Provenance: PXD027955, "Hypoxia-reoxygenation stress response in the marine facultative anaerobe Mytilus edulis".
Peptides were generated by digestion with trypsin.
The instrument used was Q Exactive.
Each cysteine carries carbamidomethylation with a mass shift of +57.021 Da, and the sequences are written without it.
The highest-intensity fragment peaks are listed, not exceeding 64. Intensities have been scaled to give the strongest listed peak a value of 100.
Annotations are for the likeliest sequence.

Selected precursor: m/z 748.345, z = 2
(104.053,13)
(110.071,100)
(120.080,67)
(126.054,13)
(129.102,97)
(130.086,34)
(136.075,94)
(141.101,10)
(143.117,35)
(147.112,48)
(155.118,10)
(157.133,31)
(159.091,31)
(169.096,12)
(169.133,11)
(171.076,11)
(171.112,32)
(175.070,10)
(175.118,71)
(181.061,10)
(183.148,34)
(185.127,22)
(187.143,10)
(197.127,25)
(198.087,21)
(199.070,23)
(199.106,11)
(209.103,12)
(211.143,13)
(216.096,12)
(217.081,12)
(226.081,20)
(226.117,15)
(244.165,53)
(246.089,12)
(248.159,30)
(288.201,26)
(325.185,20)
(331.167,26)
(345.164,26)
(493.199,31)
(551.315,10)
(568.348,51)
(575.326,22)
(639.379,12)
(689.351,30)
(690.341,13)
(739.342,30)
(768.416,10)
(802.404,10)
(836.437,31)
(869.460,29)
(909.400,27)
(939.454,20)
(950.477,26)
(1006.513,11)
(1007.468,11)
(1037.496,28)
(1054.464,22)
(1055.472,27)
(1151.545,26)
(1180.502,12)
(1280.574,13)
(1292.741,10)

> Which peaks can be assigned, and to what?
120.080 immonium F, 159.091 immonium W, 175.118 y1+, 198.087 b2-H2O+, 199.070 b2-NH3+, 216.096 b2+, 288.201 y2+, 575.326 y4+, 739.342 precursor-H2O++, 836.437 y6+, 950.477 y7+, 1037.496 y8+, 1151.545 y9+

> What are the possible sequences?
1. QSENSNFNTWIR 99%